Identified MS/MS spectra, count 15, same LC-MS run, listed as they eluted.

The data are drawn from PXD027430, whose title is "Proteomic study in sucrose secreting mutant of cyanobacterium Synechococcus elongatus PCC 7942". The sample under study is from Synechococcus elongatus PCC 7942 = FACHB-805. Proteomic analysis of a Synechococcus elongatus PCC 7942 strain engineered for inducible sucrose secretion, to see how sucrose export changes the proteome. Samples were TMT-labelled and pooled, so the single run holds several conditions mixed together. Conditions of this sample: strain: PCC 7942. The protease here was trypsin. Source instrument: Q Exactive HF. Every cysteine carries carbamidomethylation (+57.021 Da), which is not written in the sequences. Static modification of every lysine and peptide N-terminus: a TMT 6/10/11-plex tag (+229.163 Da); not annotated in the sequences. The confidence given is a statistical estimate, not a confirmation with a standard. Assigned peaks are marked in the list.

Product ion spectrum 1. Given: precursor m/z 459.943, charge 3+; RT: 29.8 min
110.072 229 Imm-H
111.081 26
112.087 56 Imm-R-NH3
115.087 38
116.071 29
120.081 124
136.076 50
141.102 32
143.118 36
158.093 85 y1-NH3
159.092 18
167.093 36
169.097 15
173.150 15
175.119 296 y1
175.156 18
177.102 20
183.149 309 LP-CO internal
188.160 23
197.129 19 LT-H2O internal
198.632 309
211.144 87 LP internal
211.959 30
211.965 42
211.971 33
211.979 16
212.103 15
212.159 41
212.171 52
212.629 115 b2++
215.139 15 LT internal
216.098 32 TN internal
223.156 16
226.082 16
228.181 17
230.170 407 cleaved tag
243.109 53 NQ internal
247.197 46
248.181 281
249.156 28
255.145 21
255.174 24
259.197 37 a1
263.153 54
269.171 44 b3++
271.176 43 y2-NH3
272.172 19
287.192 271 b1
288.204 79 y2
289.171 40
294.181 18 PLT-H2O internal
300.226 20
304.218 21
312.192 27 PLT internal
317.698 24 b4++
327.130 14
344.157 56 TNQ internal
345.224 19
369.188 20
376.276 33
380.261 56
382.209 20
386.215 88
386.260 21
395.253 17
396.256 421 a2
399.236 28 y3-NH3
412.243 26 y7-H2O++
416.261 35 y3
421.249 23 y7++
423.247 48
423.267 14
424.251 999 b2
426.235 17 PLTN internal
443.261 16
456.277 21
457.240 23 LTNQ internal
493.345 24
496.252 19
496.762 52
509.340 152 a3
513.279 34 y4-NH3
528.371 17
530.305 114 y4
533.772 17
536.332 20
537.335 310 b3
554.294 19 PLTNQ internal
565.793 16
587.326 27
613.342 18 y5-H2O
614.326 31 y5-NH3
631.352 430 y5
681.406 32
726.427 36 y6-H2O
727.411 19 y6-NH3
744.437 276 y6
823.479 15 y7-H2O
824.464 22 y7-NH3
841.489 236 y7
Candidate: GHLPLTNQLR
Conf.: confident
Source protein: GUN4-like domain-containing protein (Synpcc7942_1883, Q31M06); Precursor neutral mass: 1376.807 Da

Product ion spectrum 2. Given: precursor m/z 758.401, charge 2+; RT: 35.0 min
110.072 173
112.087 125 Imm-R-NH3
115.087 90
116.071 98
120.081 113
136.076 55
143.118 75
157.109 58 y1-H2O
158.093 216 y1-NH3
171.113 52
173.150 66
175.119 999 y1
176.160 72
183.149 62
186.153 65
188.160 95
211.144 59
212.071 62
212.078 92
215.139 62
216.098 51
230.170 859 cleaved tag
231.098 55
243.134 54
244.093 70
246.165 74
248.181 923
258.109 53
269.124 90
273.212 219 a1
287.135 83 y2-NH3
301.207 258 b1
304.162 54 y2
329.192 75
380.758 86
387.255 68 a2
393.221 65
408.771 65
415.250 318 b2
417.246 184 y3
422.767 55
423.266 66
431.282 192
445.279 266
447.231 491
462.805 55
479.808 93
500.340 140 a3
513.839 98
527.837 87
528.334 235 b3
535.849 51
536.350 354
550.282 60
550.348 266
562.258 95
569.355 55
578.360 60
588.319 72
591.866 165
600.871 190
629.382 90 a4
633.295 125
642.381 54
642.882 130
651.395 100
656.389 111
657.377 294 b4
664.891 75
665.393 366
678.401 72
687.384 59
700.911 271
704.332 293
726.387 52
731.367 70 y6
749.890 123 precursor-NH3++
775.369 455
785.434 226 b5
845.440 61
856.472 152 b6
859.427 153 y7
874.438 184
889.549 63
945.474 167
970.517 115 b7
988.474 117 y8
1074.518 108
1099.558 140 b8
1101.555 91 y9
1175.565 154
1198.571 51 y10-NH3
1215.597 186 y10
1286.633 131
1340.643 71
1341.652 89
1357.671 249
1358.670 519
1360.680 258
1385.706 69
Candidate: ANLEQANELER
Conf.: confident
Precursor neutral mass: 1514.787 Da

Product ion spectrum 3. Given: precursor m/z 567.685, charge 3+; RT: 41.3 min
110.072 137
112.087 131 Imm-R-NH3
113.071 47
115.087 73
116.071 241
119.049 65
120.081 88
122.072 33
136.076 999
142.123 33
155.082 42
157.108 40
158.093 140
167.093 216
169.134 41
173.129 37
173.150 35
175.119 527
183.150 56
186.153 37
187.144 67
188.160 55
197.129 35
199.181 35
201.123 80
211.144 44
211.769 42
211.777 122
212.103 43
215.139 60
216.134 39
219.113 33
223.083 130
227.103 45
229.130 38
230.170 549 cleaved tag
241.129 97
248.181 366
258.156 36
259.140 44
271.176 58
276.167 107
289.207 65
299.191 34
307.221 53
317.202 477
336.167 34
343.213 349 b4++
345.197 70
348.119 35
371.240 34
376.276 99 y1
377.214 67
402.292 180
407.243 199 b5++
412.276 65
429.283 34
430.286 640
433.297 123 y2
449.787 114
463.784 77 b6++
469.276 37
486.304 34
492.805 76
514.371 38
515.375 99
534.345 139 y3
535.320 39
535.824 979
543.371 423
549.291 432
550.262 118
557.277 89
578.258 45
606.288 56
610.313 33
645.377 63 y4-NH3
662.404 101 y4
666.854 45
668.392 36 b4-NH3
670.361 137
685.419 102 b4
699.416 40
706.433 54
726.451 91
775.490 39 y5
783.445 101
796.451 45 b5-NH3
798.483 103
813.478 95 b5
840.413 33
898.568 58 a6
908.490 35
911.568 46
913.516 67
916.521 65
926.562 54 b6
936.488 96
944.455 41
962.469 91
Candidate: RIADQIIQTGK
Conf.: probable
Source protein: PDZ/DHR/GLGF (Synpcc7942_1101, Q31P88); Precursor neutral mass: 1700.033 Da

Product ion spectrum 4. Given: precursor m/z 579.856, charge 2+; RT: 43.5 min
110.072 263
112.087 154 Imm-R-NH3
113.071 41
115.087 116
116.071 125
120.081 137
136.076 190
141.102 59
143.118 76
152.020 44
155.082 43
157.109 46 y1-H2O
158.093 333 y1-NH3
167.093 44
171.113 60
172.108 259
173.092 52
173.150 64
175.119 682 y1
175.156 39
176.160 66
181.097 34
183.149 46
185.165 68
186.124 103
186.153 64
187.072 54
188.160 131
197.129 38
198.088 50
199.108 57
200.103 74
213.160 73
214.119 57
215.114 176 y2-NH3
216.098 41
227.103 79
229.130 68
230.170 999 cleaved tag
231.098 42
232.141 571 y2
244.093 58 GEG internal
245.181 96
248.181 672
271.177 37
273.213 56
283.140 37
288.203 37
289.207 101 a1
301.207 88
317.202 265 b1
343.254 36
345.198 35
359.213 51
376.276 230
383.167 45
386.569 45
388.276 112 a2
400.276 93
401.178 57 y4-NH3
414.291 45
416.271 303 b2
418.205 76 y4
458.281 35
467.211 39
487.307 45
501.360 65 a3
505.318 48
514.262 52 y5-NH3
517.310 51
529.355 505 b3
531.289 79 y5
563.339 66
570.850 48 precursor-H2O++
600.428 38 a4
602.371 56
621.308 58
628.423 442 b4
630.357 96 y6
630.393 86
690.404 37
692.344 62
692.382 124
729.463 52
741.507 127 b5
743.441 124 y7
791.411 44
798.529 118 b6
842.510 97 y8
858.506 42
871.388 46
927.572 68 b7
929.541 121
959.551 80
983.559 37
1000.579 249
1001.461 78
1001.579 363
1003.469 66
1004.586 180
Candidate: SVIVLGEGR
Conf.: confident
Precursor neutral mass: 1157.697 Da

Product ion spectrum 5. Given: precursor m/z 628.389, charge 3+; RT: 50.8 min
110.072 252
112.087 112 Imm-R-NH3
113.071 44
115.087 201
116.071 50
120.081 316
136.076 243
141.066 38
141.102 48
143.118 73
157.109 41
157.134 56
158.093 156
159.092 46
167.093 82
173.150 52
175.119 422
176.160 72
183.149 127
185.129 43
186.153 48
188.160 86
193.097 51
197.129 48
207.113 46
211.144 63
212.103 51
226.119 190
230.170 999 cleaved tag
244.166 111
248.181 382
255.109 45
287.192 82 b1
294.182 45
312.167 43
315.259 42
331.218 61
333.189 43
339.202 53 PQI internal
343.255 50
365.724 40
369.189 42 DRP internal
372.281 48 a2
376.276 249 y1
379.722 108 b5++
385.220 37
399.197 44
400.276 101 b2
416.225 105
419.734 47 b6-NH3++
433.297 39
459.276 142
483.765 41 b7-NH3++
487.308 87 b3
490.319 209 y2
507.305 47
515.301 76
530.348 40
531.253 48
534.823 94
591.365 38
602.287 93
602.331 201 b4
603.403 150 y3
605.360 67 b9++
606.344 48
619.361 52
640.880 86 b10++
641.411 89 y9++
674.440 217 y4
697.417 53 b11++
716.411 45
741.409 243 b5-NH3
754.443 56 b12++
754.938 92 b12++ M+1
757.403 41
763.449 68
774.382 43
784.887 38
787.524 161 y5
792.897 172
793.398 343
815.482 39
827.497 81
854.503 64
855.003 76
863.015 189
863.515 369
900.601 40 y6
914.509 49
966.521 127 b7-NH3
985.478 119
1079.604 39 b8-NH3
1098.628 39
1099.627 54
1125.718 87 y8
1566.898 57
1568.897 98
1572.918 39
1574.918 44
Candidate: GLSDRPQILALNK
Conf.: confident
Source protein: GTPase Obg (obg, Q31PN0); Precursor neutral mass: 1882.145 Da

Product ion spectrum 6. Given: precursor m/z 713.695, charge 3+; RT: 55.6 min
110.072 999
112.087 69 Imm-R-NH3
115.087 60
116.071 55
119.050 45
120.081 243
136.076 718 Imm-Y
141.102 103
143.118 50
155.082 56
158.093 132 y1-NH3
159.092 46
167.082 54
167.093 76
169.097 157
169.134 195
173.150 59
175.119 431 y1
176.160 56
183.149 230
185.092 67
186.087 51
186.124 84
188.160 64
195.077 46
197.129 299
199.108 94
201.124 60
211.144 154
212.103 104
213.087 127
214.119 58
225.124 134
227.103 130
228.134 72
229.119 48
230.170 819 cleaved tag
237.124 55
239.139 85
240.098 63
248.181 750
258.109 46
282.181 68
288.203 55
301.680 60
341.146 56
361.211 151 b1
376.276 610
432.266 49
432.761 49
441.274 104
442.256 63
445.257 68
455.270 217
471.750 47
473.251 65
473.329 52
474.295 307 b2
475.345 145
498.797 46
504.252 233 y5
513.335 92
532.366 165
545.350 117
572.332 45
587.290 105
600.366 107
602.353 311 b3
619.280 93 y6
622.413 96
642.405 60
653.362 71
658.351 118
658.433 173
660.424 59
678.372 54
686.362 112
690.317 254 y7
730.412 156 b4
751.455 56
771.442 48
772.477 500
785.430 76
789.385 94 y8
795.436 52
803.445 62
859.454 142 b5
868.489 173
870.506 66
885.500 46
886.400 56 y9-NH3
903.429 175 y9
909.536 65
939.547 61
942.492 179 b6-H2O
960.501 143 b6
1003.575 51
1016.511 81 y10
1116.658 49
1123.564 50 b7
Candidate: MIQQETYLNVADNSGAR
Conf.: confident
Source protein: Large ribosomal subunit protein uL14 (rplN, Q31L17); Precursor neutral mass: 2138.063 Da
Likely also present: TTLLNHILTNQQGVK (3+), giving 376.276 y1; 432.266 b2; 475.345 y2; 532.366 y3; 545.350 b3; 658.433 b4; 660.424 y4; 772.477 b5; 909.536 b6; 1003.575 y7; 1116.658 y8

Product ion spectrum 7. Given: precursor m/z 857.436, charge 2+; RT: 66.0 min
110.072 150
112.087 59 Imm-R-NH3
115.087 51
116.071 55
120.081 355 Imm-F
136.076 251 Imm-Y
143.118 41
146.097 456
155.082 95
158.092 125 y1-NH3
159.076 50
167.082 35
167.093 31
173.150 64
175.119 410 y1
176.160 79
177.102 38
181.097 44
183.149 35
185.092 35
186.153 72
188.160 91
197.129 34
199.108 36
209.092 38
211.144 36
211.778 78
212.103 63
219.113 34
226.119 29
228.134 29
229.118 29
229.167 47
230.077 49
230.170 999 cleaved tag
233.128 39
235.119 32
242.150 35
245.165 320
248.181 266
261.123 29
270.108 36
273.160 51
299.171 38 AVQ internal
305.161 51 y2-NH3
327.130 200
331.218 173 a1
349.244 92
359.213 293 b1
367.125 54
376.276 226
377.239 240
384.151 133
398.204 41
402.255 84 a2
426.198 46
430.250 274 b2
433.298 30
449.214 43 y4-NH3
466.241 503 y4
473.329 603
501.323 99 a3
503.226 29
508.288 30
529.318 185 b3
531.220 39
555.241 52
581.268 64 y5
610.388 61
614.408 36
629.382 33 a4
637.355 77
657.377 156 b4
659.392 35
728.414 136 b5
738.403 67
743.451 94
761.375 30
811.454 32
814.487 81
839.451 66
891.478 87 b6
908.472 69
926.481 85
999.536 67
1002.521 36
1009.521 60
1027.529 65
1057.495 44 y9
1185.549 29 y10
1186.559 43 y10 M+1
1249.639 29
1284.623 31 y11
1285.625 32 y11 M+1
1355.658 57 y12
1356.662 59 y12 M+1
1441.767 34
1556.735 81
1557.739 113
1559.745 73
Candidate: EAVQAYLEDSGFR
Conf.: confident
Source protein: Two component transcriptional regulator, LuxR family (Synpcc7942_1860, Q31M29); Precursor neutral mass: 1712.857 Da

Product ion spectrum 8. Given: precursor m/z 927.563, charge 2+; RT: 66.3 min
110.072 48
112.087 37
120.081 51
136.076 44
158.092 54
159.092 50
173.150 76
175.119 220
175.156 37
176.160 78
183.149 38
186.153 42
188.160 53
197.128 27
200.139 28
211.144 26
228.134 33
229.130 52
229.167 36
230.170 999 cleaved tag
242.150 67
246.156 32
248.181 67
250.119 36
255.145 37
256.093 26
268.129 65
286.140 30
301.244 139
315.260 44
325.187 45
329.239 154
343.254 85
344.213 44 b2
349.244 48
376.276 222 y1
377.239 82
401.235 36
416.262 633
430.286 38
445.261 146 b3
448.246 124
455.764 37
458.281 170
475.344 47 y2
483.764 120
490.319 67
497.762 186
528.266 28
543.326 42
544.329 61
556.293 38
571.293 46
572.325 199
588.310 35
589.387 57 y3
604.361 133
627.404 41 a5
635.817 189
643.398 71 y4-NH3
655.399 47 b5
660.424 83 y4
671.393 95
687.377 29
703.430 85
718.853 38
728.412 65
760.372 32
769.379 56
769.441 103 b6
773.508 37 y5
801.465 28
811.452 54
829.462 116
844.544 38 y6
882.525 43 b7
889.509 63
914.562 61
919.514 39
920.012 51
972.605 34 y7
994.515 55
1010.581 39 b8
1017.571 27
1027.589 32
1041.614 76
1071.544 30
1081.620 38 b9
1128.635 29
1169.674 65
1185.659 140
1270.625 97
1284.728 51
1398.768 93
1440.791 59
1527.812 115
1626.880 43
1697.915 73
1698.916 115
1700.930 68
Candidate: GGTPINIQAIANVK
Conf.: probable
Source protein: Band 7 protein (SEA0026, Q54705); Precursor neutral mass: 1853.111 Da
Likely also present: VENVGTVLQVGDGIAR (2+), giving 175.119 y1; 246.156 y2; 416.262 y4; 458.281 b2; 572.325 b3; 588.310 y6; 671.393 b4; 687.377 y7; 728.412 b5; 829.462 b6; 1027.589 y10; 1041.614 b8; 1128.635 y11; 1169.674 b9; 1185.659 y12; 1284.728 y13; 1398.768 y14; 1440.791 b12; 1527.812 y15

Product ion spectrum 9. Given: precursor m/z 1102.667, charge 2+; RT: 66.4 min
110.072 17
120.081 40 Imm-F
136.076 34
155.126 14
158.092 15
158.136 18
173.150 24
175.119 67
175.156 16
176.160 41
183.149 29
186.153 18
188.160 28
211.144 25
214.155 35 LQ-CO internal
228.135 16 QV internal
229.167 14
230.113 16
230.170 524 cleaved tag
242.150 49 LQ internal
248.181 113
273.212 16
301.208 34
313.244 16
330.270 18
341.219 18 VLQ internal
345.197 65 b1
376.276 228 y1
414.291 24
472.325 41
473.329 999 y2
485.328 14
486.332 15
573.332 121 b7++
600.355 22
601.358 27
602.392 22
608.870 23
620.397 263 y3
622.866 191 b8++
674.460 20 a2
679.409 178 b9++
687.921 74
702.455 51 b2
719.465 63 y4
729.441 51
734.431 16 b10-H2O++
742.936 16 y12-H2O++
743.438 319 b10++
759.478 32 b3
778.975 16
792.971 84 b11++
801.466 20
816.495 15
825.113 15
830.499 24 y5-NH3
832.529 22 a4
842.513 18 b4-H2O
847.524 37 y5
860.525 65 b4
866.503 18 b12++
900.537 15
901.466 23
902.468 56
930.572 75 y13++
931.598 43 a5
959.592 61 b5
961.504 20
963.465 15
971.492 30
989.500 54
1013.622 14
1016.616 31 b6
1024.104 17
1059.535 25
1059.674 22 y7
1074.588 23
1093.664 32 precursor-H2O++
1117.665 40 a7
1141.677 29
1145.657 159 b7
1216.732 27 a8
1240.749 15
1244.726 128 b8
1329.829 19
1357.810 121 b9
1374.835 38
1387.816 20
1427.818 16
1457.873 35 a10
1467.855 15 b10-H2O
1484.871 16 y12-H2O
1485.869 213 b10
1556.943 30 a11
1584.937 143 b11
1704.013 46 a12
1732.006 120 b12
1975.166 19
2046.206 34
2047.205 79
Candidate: DKGTVGEVLQVFPK
Conf.: confident
Source protein: Large ribosomal subunit protein uL24 (rplX, Q31L18); Precursor neutral mass: 2203.319 Da

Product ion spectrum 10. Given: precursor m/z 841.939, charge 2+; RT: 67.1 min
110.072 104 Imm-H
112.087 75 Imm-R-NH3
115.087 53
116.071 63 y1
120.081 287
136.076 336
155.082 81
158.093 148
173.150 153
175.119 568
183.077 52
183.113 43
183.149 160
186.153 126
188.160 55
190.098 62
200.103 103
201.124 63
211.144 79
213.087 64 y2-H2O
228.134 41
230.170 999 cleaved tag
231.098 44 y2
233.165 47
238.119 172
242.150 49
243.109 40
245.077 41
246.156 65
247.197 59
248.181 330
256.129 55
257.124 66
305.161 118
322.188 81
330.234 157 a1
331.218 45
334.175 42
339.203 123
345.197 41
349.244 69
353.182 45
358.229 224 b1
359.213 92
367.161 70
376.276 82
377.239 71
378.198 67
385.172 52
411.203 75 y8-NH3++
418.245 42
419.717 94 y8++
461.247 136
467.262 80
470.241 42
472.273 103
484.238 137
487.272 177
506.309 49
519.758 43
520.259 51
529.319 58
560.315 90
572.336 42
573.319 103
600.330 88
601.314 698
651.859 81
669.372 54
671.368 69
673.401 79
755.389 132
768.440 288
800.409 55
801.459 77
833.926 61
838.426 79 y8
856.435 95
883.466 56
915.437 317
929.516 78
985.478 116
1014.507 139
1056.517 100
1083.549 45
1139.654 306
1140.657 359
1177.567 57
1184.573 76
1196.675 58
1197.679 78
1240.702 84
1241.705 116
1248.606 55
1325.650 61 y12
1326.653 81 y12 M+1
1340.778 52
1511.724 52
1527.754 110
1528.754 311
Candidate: QWMIGRSHGLGDP
Conf.: probable
Source protein: DNA mismatch repair protein MutL (Synpcc7942_1780, Q31MA9); Precursor neutral mass: 1681.863 Da
Likely also present: EQNPGTEAQVTPLQQLVSQAR (3+), giving 175.119 y1; 246.156 y2; 461.247 y4; 487.272 b2; 560.315 y5; 601.314 b3; 673.401 y6; 755.389 b5; 801.459 y7; 856.435 b6; 929.516 y8; 985.478 b7; 1056.517 b8; 1139.654 y10; 1184.573 b9; 1240.702 y11

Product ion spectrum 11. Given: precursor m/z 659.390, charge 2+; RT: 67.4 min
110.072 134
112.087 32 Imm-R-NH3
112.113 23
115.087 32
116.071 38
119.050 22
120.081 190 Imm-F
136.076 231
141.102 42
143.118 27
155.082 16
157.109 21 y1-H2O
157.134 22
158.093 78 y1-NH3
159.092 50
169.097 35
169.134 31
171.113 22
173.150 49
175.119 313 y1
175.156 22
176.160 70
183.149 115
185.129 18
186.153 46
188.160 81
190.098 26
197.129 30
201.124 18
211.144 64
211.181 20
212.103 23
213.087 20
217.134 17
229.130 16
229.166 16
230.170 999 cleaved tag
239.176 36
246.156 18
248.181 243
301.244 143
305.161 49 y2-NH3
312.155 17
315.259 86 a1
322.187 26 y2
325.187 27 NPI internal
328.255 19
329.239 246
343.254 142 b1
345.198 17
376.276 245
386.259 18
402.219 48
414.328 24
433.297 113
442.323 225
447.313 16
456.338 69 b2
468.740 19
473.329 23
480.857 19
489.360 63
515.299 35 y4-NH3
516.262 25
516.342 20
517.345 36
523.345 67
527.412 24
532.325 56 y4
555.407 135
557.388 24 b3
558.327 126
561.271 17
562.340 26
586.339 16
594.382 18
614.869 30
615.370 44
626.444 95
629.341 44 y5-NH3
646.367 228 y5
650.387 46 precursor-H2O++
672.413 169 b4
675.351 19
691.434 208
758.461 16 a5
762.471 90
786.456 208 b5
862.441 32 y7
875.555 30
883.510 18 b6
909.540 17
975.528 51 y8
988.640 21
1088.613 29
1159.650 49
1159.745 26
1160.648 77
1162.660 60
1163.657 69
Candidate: LITDNPIFR
Conf.: confident
Source protein: NAD(P)H-quinone oxidoreductase subunit H (ndhH, Q31ME6); Precursor neutral mass: 1316.765 Da
Likely also present: VLIAPAFK (2+), giving 376.276 y1; 442.323 b2; 523.345 y2; 555.407 b3; 594.382 y3; 626.444 b4; 691.434 y4; 762.471 y5; 875.555 y6; 988.640 y7

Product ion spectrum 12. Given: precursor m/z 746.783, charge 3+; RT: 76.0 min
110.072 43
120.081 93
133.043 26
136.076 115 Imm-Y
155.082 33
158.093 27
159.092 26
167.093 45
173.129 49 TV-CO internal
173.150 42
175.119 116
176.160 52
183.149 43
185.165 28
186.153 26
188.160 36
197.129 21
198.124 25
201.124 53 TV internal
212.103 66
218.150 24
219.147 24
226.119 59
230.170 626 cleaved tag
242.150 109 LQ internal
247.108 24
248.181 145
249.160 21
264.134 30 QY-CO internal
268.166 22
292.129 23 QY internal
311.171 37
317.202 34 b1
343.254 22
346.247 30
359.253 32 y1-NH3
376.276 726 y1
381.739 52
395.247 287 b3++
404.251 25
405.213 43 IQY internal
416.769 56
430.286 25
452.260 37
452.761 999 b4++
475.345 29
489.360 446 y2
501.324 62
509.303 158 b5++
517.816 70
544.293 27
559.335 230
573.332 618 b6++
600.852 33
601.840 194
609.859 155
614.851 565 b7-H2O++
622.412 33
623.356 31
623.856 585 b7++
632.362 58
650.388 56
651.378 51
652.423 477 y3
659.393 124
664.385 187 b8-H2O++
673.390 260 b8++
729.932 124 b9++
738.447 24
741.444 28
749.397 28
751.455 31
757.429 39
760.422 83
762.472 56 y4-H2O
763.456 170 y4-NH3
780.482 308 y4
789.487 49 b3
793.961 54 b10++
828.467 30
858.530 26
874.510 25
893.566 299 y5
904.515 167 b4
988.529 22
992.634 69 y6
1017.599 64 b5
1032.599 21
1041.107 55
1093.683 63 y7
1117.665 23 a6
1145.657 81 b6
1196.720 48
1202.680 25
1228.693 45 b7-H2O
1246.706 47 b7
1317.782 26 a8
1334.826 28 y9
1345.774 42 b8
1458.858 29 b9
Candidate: SKDDLQTVIQYLK
Conf.: confident
Source protein: Nucleotide-binding protein Synpcc7942_0865 (Synpcc7942_0865, Q31PX4); Precursor neutral mass: 2237.327 Da
Likely also present: SIAMQIAACPNVEFVK (3+), giving 430.286 b2; 475.345 y2; 501.324 b3; 622.412 y3; 632.362 b4; 751.455 y4; 760.422 b5

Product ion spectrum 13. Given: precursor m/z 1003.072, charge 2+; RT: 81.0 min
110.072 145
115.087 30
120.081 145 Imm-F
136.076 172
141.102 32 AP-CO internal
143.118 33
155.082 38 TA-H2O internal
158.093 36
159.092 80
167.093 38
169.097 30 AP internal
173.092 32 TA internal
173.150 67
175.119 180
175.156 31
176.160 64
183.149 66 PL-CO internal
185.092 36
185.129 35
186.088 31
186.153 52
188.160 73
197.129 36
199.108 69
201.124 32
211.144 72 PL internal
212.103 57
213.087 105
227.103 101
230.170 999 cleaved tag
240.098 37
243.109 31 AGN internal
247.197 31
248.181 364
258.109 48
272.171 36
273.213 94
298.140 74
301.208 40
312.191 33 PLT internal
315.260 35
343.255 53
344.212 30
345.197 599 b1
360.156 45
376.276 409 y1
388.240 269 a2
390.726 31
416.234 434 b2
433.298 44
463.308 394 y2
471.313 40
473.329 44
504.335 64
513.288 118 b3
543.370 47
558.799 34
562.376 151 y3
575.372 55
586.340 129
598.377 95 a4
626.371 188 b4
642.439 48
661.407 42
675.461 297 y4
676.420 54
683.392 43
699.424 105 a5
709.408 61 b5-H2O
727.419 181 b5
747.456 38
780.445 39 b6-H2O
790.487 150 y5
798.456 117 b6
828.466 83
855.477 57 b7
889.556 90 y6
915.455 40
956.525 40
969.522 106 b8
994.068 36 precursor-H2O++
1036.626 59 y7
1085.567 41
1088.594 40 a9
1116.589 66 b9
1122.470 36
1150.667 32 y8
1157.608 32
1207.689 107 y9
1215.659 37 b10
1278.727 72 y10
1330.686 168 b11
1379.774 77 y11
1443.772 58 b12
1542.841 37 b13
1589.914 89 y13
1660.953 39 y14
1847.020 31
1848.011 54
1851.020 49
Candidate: DAPLTAGNFVDLVSK
Conf.: confident
Source protein: Peptidyl-prolyl cis-trans isomerase (Synpcc7942_0653, Q31QI4); Precursor neutral mass: 2004.129 Da

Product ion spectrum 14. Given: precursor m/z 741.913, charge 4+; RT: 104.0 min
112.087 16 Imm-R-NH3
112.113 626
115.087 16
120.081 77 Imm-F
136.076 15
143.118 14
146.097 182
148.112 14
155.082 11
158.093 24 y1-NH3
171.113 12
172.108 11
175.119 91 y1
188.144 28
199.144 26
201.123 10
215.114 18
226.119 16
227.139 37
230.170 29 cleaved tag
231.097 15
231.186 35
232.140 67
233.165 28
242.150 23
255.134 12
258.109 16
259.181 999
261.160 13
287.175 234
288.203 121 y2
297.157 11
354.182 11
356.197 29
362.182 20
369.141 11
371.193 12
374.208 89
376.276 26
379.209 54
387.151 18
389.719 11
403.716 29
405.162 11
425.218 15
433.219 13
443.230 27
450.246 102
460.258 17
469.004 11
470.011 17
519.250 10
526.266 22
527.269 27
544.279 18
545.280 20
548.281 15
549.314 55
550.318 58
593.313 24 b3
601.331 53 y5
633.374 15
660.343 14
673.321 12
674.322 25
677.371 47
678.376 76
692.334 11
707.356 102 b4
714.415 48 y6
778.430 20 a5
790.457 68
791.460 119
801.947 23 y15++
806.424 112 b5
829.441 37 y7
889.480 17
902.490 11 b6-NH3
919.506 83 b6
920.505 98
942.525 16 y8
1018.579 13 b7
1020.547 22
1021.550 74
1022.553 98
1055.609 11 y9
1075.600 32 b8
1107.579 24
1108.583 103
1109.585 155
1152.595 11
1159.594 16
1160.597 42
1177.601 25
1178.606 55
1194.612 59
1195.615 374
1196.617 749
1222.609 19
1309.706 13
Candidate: SFENVLVGISSPPGPQALIDIPTDIR
Conf.: probable
Source protein: DUF1400 domain-containing protein (Synpcc7942_0391, Q31R96); Precursor neutral mass: 2963.623 Da

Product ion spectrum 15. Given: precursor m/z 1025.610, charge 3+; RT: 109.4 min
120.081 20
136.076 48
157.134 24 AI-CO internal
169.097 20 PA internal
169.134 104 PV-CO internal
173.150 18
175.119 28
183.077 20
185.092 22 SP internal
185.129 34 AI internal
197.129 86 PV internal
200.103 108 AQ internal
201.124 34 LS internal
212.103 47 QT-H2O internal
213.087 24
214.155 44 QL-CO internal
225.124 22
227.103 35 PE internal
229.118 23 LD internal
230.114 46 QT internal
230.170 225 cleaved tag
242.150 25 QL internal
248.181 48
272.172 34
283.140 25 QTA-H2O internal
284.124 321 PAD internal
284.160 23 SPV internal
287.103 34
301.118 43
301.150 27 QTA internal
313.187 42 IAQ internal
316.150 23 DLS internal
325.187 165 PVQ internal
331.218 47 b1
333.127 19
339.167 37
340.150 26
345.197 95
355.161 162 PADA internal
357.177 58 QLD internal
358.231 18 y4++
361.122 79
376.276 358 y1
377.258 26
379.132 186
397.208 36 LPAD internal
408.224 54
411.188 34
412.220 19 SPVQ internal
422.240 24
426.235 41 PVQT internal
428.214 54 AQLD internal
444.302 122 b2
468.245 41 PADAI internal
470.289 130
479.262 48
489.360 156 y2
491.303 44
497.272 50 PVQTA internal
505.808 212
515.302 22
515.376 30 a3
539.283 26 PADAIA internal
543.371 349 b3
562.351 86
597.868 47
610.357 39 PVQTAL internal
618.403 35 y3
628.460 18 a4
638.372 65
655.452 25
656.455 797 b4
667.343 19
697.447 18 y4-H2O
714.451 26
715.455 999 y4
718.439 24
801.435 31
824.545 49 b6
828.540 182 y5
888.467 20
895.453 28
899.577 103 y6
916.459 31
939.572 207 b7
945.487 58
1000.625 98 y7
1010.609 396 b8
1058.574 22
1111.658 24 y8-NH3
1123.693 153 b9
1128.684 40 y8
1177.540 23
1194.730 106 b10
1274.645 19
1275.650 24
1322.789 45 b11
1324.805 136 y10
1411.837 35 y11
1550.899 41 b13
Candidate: TLVLPADAIAQLDLSPVQTALPELK
Conf.: confident
Source protein: DUF1817 domain-containing protein (Synpcc7942_1106, Q31P83); Precursor neutral mass: 3073.808 Da